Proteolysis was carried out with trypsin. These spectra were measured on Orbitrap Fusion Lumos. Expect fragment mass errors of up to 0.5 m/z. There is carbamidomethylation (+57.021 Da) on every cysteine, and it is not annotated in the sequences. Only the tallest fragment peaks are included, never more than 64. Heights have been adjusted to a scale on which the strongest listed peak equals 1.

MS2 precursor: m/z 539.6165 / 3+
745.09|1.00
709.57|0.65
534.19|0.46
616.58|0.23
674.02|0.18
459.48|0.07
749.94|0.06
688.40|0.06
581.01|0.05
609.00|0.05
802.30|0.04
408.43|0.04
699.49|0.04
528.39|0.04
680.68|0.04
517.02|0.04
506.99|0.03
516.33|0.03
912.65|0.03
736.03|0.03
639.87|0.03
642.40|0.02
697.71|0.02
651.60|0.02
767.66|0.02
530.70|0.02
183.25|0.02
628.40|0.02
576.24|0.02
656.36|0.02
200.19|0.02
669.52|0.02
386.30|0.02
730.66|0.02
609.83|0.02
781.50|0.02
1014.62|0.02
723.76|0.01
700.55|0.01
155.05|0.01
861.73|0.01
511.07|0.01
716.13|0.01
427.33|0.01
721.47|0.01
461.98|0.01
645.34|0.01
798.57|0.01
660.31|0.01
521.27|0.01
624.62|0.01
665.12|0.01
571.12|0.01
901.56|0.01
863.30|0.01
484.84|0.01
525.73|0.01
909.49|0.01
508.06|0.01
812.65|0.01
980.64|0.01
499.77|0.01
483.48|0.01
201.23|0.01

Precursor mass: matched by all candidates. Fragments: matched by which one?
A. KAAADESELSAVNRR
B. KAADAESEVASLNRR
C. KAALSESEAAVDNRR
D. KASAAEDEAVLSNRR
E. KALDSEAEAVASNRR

B
Series b and y, matched ions: 9 for A, 15 for B, 7 for C, 8 for D and 6 for E.

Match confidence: very strong
Fragment annotation: y14^2 745.09; y13^2 709.57; y11^2 616.58; y12^2 674.02; y10^2 581.01; b8 802.30; y7^2 408.43; y6-NH3 699.49; y9^2 516.33; y14-H2O^2 736.03; y6-NH3 13C 700.55